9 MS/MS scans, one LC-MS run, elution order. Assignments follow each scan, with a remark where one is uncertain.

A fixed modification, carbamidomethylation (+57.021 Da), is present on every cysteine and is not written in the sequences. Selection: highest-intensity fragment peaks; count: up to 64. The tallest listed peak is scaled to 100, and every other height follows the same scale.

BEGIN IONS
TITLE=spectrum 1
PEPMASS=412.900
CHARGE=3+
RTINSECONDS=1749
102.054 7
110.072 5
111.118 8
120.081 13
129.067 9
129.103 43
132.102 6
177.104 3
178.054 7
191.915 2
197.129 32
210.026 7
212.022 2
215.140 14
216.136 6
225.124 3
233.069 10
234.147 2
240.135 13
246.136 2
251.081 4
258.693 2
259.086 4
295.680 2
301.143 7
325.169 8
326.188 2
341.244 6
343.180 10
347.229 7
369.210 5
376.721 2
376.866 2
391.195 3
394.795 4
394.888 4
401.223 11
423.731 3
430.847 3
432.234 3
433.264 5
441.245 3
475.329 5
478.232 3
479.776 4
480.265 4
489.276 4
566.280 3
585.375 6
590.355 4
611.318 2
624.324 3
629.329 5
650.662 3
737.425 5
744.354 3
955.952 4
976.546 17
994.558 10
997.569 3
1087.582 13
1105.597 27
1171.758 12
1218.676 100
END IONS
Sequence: EIEKFDKSKL (confident)
Mods: none
Explained intensity: 30%
Bond coverage: 7 of 9
Neutral mass: 1235.678 Da
Identified fragments:
b_9 1105.60
y_8-H2O 976.55
a_2 215.14
b_9-H2O 1087.58
immonium F 120.08
y_8 994.56
y_3 347.23
a_1 102.05
y_1 132.10
y_4 475.33
y_7(2+) 433.26
b_5-H2O 629.33
y_6(2+) 369.21
y_6 737.43
y_5 590.36
y_8-NH3(2+) 489.28
b_2-H2O 225.12
b_6-H2O 744.35
internal FDKS 478.23
y_5(2+) 295.68

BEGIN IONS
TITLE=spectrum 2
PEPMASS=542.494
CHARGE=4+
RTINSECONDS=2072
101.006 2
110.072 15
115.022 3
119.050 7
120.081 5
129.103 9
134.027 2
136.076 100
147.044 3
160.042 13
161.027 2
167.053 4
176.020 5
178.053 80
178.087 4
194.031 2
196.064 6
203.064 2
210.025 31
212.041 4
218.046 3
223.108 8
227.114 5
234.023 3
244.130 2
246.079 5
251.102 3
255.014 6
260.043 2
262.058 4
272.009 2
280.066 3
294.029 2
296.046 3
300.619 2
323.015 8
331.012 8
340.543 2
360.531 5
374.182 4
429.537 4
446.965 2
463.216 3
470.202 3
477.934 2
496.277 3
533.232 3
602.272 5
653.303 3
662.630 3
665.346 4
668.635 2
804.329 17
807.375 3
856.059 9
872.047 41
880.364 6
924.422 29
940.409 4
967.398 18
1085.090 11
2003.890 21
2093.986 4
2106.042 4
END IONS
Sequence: YSDMREANYIGSDKYFHA (fairly confident)
Mods: none
Explained intensity: 37%
Bond coverage: 7 of 17
Neutral mass: 2165.947 Da
Identified fragments:
immonium Y 136.08
y_8 924.42
y_17 2003.89
b_8 967.40
immonium H 110.07
a_2 223.11
immonium F 120.08
y_2 227.11
y_3 374.18
y_5 665.35
b_2 251.10
y_17(3+) 668.64

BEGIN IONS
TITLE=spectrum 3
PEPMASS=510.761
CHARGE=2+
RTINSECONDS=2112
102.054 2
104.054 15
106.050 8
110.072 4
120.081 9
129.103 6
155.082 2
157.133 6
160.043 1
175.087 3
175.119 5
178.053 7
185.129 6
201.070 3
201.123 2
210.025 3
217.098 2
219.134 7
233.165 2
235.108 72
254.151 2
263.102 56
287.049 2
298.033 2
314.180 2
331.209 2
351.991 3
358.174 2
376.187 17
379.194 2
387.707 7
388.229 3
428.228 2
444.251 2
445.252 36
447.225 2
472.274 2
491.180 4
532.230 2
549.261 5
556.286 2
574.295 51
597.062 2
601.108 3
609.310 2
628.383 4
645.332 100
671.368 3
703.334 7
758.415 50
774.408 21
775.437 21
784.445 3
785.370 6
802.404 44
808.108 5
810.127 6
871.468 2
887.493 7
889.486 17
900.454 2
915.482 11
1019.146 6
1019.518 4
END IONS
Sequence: DFLAEGGGVR (confident)
Mods: none
Explained intensity: 61%
Bond coverage: 7 of 9
Neutral mass: 1019.507 Da
Identified fragments:
y_7 645.33
a_2 235.11
b_2 263.10
y_6 574.30
y_8 758.42
y_5 445.25
b_3 376.19
immonium F 120.08
internal LA-CO 157.13
internal LA 185.13
y_1 175.12
y_4 388.23
y_6-H2O 556.29
b_4 447.23
y_5-NH3 428.23
y_3 331.21
immonium E 102.05
b_3-H2O 358.17
y_3-NH3 314.18

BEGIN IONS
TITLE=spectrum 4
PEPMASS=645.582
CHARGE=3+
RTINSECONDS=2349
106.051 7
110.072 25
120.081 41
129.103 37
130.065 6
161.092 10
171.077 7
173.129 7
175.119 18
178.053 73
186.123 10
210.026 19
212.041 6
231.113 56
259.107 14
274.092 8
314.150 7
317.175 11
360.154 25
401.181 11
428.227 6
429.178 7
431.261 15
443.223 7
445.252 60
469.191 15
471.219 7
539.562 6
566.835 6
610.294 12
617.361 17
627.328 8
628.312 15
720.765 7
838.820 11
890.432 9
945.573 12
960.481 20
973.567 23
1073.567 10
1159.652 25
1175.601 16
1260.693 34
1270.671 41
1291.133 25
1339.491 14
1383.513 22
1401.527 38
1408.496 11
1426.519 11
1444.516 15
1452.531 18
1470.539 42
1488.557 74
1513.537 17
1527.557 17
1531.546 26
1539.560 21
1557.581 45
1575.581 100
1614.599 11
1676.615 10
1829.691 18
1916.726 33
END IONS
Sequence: TTDTDSASNCGSENSSMAT-[Amidated] (doubtful)
Neutral mass: 1933.724 Da
Identified fragments:
y_14 1401.53
y_14-H2O 1383.51
b_15 1527.56
b_16 1614.60

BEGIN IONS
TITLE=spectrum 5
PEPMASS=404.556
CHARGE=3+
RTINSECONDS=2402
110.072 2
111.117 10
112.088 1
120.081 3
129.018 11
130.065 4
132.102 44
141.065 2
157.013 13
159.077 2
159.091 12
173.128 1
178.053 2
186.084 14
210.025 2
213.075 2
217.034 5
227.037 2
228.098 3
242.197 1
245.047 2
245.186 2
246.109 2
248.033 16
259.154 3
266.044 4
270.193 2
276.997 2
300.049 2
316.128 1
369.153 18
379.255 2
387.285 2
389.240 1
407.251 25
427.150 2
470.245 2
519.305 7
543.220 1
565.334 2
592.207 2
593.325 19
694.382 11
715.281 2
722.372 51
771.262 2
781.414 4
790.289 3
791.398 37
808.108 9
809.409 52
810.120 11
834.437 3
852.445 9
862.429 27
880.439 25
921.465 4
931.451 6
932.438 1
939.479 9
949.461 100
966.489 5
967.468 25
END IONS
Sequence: APGRPGWTGSLL (fairly confident); RIHWESASLL (doubtful)
The evidence is split between these peptides.
Mods: none
Explained intensity: 50%
Bond coverage: 5 of 11
Neutral mass: 1210.646 Da
Identified fragments (best match):
b_10-H2O 949.46
b_7 722.37
y_1 132.10
b_9-H2O 862.43
b_9 880.44
b_10 967.47
immonium W 159.09
a_7 694.38
a_9 852.45
a_10 939.48
internal TGS-H2O 228.10
internal TG 159.08
internal TGS 246.11
y_2 245.19
internal TG-H2O 141.07
y_4 389.24
immonium R-NH3 112.09

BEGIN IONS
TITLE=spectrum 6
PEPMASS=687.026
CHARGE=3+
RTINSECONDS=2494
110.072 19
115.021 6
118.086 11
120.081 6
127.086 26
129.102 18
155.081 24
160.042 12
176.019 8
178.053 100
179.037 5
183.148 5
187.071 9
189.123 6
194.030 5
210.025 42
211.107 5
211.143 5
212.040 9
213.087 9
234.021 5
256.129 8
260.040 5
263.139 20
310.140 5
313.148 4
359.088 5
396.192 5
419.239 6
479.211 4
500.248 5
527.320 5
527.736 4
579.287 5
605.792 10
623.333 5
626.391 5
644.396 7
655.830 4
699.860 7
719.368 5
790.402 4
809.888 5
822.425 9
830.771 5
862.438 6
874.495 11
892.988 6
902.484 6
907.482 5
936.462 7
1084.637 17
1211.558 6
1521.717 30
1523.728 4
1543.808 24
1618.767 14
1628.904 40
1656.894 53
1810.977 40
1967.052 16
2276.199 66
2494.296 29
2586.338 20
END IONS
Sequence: GPTGTGESKCPLMVKVLDAV (fairly confident)
Mods: only the fixed ones
Explained intensity: 14%
Bond coverage: 7 of 19
Neutral mass: 2058.056 Da
Identified fragments:
a_2 127.09
b_2 155.08
y_10 1084.64
y_1 118.09
b_3 256.13
y_6 644.40
y_2 189.12
y_6-H2O 626.39
b_5-H2O 396.19
b_10-H2O(2+) 479.21
b_4 313.15
b_11-H2O(2+) 527.74

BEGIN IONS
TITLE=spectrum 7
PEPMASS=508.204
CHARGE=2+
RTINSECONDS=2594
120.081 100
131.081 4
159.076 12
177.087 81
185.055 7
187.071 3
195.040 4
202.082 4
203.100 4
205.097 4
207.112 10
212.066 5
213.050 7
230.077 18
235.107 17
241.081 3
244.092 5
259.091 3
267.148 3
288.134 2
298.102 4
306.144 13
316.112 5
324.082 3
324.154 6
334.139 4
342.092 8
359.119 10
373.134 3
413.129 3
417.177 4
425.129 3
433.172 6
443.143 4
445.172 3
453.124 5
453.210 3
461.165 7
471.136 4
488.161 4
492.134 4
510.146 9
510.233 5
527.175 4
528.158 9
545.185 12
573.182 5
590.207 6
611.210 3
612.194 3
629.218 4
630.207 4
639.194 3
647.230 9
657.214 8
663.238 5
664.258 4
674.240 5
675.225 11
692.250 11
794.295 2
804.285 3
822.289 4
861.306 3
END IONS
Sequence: DNEEGFFSA (fairly confident)
Mods: none
Explained intensity: 75%
Bond coverage: 6 of 8
Neutral mass: 1014.393 Da
Identified fragments:
immonium F 120.08
y_2 177.09
b_2 230.08
internal FS 235.11
y_3-H2O 306.14
y_2-H2O 159.08
b_5 545.19
b_6-NH3 675.23
b_6 692.25
b_3 359.12
internal FS-CO 207.11
b_5-NH3 528.16
b_3-NH3 342.09
b_2-NH3 213.05
y_3 324.15
b_6-H2O 674.24
internal EEG 316.11
internal NE 244.09
b_2-H2O 212.07
y_5-H2O 510.23
a_6 664.26
internal GF 205.10
internal EGF 334.14
b_7-NH3 822.29
b_4-NH3 471.14
b_4 488.16
internal EEG-H2O 298.10
b_5-H2O 527.18
a_2 202.08
internal EE-H2O 241.08
internal EG 187.07
internal NEE 373.13
internal EE 259.09
y_4-H2O 453.21

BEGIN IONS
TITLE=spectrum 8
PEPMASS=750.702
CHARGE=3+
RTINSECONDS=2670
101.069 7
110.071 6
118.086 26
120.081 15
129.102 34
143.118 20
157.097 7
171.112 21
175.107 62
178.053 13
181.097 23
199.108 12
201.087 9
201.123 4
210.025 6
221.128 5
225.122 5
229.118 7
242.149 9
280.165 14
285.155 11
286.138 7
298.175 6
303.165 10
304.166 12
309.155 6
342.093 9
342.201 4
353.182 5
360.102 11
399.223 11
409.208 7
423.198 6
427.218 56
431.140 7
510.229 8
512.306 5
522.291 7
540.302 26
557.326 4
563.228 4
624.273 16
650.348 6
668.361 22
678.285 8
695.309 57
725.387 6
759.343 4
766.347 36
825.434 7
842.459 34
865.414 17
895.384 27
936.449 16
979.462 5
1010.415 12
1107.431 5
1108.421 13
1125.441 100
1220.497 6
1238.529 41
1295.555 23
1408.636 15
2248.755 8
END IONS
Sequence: AVPPNNSNAAEDDLPTVELQGV (fairly confident)
Mods: none
Explained intensity: 48%
Bond coverage: 8 of 21
Neutral mass: 2249.084 Da
Identified fragments:
y_2 175.11
internal DLPT 427.22
y_8 842.46
internal PTVEL 540.30
y_1 118.09
b_13 1295.56
internal PTVELQ 668.36
b_2 171.11
a_2 143.12
b_9 865.41
b_10 936.45
internal PPNNSN 624.27
b_14 1408.64
internal PTV-H2O 280.17
y_3-H2O 285.16
y_4-NH3 399.22
internal EDD 360.10
y_3 303.17
internal EDD-H2O 342.09
internal PPNNS 510.23
internal AEDD 431.14
immonium Q 101.07
y_2-H2O 157.10
y_8-NH3 825.43
y_3-NH3 286.14
internal PTV 298.18
internal PPNN 423.20
internal PPN 309.16
internal VEL 342.20

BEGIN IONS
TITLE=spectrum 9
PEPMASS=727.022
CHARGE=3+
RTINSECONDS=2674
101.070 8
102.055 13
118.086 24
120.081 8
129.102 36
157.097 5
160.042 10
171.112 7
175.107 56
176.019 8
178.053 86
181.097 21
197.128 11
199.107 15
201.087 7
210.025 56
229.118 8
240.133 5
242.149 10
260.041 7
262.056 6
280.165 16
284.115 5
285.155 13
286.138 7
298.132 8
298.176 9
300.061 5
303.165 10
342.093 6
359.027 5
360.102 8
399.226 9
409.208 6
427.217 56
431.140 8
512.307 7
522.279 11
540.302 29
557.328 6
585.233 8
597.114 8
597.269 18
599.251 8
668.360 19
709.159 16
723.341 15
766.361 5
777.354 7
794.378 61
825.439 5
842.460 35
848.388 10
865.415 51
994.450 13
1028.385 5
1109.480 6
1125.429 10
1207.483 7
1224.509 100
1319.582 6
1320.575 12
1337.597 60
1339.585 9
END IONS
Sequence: VPPNNSNAAEDDLPTVELQGV (confident)
Mods: none
Explained intensity: 68%
Bond coverage: 11 of 20
Neutral mass: 2178.044 Da
Identified fragments:
b_12 1224.51
b_8 794.38
b_13 1337.60
internal DLPT 427.22
y_2 175.11
b_9 865.42
y_8 842.46
internal PTVEL 540.30
y_1 118.09
internal PT-H2O 181.10
internal PTVELQ 668.36
internal PTV-H2O 280.17
b_7 723.34
internal PT 199.11
y_3-H2O 285.16
b_10 994.45
immonium E 102.06
b_13-NH3 1320.58
b_2 197.13
internal LQ 242.15
y_3 303.17
b_9-NH3 848.39
y_4-NH3 399.23
internal PTV 298.18
immonium Q 101.07
internal EDD 360.10
internal AEDD 431.14
internal DL 229.12
b_8-NH3 777.35
internal PT-CO 171.11
y_3-NH3 286.14
internal AE 201.09
b_12-NH3 1207.48
b_13-H2O 1319.58
internal EDD-H2O 342.09
b_11 1109.48
y_2-H2O 157.10
y_8-NH3 825.44

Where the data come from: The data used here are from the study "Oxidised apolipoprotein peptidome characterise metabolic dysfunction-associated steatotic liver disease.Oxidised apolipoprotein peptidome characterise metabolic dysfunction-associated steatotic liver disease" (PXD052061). The sample derives from Homo sapiens. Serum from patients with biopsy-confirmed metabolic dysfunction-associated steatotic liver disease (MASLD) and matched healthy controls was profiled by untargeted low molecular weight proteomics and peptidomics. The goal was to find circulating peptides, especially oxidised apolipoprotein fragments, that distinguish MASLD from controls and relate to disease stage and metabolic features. Serum extracted with two acetonitrile-based methods (low molecular weight proteomics with trypsin digestion; endogenous peptidomics); untargeted LC-MS/MS on Q Exactive, label free, analysed with PEAKS. The sample: material: serum. No protease step here; the peptides were measured undigested. The mass spectrometer was Q Exactive.